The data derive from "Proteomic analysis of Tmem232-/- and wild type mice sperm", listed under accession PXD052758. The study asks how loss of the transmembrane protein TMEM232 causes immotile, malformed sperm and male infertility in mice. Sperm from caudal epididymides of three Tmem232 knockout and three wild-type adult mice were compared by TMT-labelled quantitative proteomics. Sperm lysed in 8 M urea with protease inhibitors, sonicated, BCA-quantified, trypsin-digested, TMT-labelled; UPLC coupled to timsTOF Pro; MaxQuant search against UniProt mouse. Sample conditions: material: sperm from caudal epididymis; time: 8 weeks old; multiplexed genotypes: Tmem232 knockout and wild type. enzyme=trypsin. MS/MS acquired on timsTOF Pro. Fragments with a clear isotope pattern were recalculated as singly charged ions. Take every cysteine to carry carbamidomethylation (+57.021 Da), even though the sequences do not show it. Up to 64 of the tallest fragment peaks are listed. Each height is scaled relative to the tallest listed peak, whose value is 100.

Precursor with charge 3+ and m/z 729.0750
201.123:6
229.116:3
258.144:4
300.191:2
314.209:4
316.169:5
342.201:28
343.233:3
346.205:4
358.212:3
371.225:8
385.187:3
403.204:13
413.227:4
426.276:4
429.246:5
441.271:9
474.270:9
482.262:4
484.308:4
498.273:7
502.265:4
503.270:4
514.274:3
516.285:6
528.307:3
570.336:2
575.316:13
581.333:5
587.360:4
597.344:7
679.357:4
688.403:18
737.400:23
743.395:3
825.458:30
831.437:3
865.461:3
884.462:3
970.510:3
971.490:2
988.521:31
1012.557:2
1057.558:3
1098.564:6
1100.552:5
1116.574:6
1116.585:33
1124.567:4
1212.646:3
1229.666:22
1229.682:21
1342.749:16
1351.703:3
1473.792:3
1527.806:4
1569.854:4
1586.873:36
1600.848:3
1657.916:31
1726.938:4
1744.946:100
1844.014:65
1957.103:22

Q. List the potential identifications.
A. DLIVSALMLIQYHLTQQAK, probability 99%

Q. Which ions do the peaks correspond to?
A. 346.205 is y3; 474.270 is y4; 575.316 is y5; 688.403 is y6; 825.458 is y7; 988.521 is y8; 1116.585 is y9; 1229.666 is y10; 1342.749 is y11; 1473.792 is y12; 737.400 is y12(2+); 1586.873 is y13; 1657.916 is y14; 1744.946 is y15; 1844.014 is y16; 1957.103 is y17; 229.116 is b2; 342.201 is b3; 441.271 is b4; 528.307 is b5; 970.510 is y8-18; 971.490 is y8-17; 1098.564 is y9-18; 1212.646 is y10-17; 1569.854 is y13-17; 1726.938 is y15-18; 581.333 is b6-18; 201.123 is a2; 314.209 is a3; 258.144 is int(VSA); 300.191 is int(IVS); 316.169 is int(ALM); 403.204 is int(SALM)

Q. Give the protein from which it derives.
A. A-kinase anchor protein 4 (Akap4, Q60662), residues 545 to 563 (other genes whose proteins hold it: 1).

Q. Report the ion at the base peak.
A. Peak at m/z 1744.946, assigned y15: the last 15 residues (SALMLIQYHLTQQAK), charge 1+.